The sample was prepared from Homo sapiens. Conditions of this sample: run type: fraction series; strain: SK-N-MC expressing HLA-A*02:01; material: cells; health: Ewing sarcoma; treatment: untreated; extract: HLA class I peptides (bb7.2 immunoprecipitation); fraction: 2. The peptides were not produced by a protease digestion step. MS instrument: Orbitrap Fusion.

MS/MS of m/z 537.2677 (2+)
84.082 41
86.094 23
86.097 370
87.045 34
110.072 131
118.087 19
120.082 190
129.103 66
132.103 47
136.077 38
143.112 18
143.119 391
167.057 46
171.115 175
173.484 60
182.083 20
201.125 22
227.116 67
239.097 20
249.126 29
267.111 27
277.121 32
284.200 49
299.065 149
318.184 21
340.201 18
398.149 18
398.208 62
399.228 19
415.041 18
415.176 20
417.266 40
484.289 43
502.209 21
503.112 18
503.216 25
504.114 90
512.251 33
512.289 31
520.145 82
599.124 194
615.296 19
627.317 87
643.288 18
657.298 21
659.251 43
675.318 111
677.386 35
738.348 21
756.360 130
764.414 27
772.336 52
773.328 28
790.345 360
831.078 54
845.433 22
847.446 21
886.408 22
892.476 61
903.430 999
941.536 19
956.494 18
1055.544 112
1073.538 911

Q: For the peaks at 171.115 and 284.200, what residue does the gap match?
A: That is a gap of 113.085, so it matches leucine or isoleucine (L/I) (residue mass 113.084).

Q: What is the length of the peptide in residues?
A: Residue count: 9.

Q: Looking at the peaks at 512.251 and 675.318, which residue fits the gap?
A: Spacing 163.067 -> tyrosine (Y), residue mass 163.063.

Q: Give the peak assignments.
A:
132.103	y_1 +I
398.208	y_3 +HE
512.251	y_4 +N
675.318	y_5 +Y
790.345	y_6 +D
903.430	y_7 +L
171.115	b_2 +GI
284.200	b_3 +L
399.228	b_4 +D
772.336	y_6-H2O
886.408	y_7-NH3
143.119	a_2
1073.538	precursor
267.111	int HE
415.176	int YNH
86.097	Imm-L/I
110.072	Imm-H
136.077	Imm-Y

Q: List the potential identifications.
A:
* GILDYNHEI, probability 0.99

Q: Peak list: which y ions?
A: y1, y3, y4, y5, y6 and y7.

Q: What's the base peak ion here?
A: m/z 903.430 is labelled y_7, which refers to the last 7 residues (LDYNHEI), charge 1+.